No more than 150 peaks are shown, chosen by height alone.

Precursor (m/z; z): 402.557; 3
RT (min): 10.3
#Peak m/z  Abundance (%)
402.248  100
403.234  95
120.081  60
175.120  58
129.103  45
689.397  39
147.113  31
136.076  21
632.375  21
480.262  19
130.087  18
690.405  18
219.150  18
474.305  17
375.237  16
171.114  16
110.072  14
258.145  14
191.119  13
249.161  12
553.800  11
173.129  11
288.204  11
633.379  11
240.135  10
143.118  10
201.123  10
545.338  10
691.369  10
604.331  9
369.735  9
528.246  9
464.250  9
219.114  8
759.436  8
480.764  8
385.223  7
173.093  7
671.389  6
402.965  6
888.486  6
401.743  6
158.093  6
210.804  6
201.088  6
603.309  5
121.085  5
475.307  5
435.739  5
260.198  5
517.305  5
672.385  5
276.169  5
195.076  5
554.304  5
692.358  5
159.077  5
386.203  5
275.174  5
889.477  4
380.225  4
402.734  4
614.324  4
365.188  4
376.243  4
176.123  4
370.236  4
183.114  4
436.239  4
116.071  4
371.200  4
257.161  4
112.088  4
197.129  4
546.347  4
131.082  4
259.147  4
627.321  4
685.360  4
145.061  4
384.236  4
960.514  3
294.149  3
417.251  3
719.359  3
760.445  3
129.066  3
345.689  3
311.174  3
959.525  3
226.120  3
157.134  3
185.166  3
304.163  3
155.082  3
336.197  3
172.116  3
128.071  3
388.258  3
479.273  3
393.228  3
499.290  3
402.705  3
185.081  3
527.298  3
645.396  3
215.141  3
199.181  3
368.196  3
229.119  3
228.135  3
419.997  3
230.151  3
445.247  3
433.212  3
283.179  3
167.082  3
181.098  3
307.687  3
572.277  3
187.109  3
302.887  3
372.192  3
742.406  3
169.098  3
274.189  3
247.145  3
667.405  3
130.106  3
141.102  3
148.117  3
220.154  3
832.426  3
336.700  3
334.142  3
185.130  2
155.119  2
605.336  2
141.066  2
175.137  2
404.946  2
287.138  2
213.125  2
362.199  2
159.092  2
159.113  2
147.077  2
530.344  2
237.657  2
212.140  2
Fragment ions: 147.11 (y1 +K), 275.17 (y2 +Q), 388.26 (y3 +I), 517.31 (y4 +E), 645.40 (y5 +K), 759.44 (y6 +N), 380.23 (y6²⁺), 888.49 (y7 +E), 959.53 (y8 +A), 480.26 (y8²⁺), 553.80 (y9²⁺ +F), 247.15 (b2 +VF), 129.10 (y1-H2O), 130.09 (y1-NH3), 257.16 (y2-H2O), 258.15 (y2-NH3), 499.29 (y4-H2O), 742.41 (y6-NH3), 435.74 (y7-H2O²⁺), 219.15 (a2), 372.19 (internal-ENK), 120.08 (imm. F), 121.09 (imm. F M+1), 130.11 (y1-H2O M+1), 148.12 (y1 M+1), 220.15 (a2 M+1), 259.15 (y2-NH3 M+1), 436.24 (y7-H2O²⁺ M+1), 480.76 (y8²⁺ M+1), 554.30 (y9²⁺ M+1), 760.45 (y6 M+1)
Candidates, best first:
- VFAENKEIQK: very strong
Modified residues: none; Intensity explained: 26%; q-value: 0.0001; Protein: Anterior gradient protein 2 homolog (AGR2, O95994); Protein positions: 90-99; Taxon: Homo sapiens; Precursor neutral mass: 1204.649 Da; Order not shown by the fragments: none
Further peaks fit a co-eluting peptide: LGSAVVTR (2+, m/z 401.75): 171.11 (b2), 175.12 (y1), 276.17 (y2), 375.24 (y3), 474.31 (y4), 632.38 (y6), 689.40 (y7)

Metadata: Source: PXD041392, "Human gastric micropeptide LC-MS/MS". The specimen is from Homo sapiens. The sample was digested using trypsin. Setup: Orbitrap Fusion Lumos, HCD.